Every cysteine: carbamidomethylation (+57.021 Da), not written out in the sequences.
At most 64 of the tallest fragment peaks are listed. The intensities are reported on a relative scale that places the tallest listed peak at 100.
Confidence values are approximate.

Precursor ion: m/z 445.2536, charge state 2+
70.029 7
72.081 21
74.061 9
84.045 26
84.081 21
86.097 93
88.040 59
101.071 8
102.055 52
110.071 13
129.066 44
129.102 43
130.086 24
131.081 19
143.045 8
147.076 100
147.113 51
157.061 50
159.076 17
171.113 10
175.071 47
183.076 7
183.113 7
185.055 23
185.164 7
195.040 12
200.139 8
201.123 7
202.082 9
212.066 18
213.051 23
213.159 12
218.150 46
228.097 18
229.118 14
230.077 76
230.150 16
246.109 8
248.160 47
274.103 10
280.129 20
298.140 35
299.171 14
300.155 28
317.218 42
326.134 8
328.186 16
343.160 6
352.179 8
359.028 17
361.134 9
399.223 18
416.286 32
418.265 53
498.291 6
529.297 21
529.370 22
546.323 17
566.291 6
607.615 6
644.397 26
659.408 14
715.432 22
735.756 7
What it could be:
* SSADIVVAK, confident
Modified residues: none
Precursor mass error: +1.1 ppm
Residues whose order the peaks leave open: none
Interpreted peaks:
- 147.076: a2
- 86.097: L/I immonium
- 88.040: D immonium
- 147.113: y1
- 157.061: b2-18
- 175.071: b2
- 218.150: y2
- 129.102: y1-18
- 317.218: y3
- 416.286: y4
- 300.155: internal ADI
- 644.397: y6
- 130.086: y1-17
- 529.370: y5
- 715.432: y7
- 72.081: V immonium
- 84.081: K-17 immonium
- 131.081: internal SA-28
- 399.223: internal ADIV
- 228.097: b3-18
- 159.076: internal SA
- 328.186: internal DIV
- 229.118: internal DI
- 213.159: internal IV
- 171.113: internal VA
- 274.103: internal SAD
- 361.134: b4
- 200.139: y2-18
- 246.109: b3
- 201.123: y2-17
- 185.164: internal IV-28

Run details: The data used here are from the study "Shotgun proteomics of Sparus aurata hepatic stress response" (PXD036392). The origin of the sample is Sparus aurata. Proteolysis: trypsin. Tandem mass spectra were obtained on Q Exactive.